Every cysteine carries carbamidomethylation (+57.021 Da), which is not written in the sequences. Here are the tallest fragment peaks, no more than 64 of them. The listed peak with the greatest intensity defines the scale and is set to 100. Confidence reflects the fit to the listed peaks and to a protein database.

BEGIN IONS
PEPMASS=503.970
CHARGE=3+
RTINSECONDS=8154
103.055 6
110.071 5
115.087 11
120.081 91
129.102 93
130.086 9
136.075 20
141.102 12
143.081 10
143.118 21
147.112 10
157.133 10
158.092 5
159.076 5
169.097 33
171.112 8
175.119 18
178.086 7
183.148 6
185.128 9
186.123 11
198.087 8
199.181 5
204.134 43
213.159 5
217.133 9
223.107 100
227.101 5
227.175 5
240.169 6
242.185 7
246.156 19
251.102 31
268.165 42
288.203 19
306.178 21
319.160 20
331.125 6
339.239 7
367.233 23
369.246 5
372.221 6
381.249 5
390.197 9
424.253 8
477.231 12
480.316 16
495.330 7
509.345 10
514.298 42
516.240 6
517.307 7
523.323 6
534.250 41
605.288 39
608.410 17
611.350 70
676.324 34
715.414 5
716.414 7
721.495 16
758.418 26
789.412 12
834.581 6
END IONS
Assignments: {"129.10": "y1-H2O", "130.09": "y1-NH3", "147.11": "y1", "186.12": "y2-H2O", "204.13": "y2", "242.19": "b2", "268.17": "int(PAV)", "319.16": "y3", "331.13": "int(GSAD)", "339.24": "b3", "367.23": "int(PAVV)", "369.25": "int(LLAA)", "390.20": "y4", "477.23": "y5", "480.32": "b10-NH3 2+", "509.35": "b5", "516.24": "y6-H2O", "534.25": "y6", "605.29": "y7", "608.41": "b6", "676.32": "y8", "721.50": "b7", "789.41": "y9", "834.58": "b8"}
Candidates, best first:
- LKPAVVLLAAGSADGK	very high, 99%
Modified residues: none | Molecular formula: C68H120N18O20 | Explained intensity: 41% | Backbone bonds with an ion: 13 of 15

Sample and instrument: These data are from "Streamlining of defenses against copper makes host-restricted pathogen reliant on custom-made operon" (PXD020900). organism=Bordetella bronchiseptica. Experimental condition: material: cells; medium: Stainer-Scholte medium. Proteolysis was carried out with trypsin. Acquisition instrument: Q Exactive.